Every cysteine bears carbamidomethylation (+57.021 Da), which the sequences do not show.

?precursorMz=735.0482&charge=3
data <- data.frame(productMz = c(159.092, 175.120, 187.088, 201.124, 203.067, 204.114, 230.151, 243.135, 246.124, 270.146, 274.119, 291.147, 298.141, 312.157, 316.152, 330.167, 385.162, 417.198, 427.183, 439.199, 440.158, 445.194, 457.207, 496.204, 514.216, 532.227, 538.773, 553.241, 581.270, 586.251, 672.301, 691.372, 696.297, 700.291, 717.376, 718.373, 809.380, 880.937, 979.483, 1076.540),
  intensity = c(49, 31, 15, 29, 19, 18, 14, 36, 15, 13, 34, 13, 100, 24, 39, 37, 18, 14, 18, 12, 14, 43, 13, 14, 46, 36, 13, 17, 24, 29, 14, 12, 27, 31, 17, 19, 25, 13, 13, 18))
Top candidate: TKPDKVEIESPGILN[Deamidated]GGEYR (0.90)
Modified residues: deamidation on N15
Monoisotopic mass: 2202.1168 Da
Precursor mass error: +2.7 ppm
Bond coverage: 7 of 19
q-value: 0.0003
Precursor neutral mass: 2202.123 Da
Peak annotations: 175.120 is y1; 581.270 is y5; 696.297 is y6; 809.380 is y7; 979.483 is y9; 1076.540 is y10; 538.773 is y10^2; 230.151 is b2

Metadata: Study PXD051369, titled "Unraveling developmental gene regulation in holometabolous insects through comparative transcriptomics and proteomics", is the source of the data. Taxon: Bombyx mori. Conditions of this sample: material: whole animal; time: pupa, day 3 post-pupation; stage: pupa. The peptides come from proteins digested with trypsin. Fragmentation: HCD; instrument: Orbitrap Exploris 480.